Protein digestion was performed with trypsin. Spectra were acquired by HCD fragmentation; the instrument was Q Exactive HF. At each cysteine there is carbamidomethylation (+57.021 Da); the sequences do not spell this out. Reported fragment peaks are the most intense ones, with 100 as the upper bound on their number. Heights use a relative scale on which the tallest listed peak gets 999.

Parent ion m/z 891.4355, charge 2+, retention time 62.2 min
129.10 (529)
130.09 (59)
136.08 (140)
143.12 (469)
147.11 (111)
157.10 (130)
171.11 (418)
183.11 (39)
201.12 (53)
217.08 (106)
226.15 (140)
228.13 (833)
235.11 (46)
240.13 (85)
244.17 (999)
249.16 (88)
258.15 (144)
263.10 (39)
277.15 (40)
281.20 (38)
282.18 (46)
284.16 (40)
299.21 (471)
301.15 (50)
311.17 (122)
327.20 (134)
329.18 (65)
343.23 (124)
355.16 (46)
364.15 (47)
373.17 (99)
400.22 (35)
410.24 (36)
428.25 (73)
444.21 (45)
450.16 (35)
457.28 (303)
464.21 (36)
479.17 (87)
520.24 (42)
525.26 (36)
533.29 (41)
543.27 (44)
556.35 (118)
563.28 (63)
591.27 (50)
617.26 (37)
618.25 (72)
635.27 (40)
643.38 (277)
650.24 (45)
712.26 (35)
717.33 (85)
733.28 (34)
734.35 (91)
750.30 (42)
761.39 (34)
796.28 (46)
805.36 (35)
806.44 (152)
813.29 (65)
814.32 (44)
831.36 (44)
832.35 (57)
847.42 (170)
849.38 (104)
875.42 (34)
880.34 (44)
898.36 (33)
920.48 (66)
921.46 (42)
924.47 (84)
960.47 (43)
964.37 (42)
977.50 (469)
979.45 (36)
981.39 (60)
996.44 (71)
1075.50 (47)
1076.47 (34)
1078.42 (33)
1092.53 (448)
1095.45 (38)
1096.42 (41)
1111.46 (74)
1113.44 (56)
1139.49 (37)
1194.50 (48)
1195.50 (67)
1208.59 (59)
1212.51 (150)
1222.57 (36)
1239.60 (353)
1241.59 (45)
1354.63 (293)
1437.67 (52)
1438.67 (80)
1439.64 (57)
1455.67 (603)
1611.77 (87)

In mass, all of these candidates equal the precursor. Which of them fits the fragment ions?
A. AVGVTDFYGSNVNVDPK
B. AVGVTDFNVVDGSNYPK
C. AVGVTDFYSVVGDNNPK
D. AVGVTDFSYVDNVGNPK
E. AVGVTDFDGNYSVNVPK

The answer is E. Totals of matched b and y ions: 12 for A, 12 for B, 12 for C, 12 for D and 21 for E.

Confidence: 99%
Identified fragments: 147.11 is y1; 244.17 is y2; 343.23 is y3; 457.28 is y4; 556.35 is y5; 643.38 is y6; 806.44 is y7; 920.48 is y8; 977.50 is y9; 1092.53 is y10; 1239.60 is y11; 1354.63 is y12; 1455.67 is y13; 1611.77 is y15; 171.11 is b2; 228.13 is b3; 327.20 is b4; 428.25 is b5; 543.27 is b6; 805.36 is b8; 1439.64 is b14; 129.10 is y1-H2O; 130.09 is y1-NH3; 226.15 is y2-H2O; 1075.50 is y10-NH3; 1222.57 is y11-NH3; 1437.67 is y13-H2O; 410.24 is b5-H2O; 525.26 is b6-H2O; 143.12 is a2; 299.21 is a4; 157.10 is internal-VG; 183.11 is internal-VT-H2O; 201.12 is internal-VT; 217.08 is internal-TD; 235.11 is internal-DF-CO; 240.13 is internal-GVT-H2O; 258.15 is internal-GVT; 263.10 is internal-DF; 301.15 is internal-SVN; 311.17 is internal-NVP; 373.17 is internal-GVTD; 400.22 is internal-SVNV; 450.16 is internal-DGNY; 464.21 is internal-NYSV; 136.08 is Y immonium; 1438.67 is y13-H2O 13C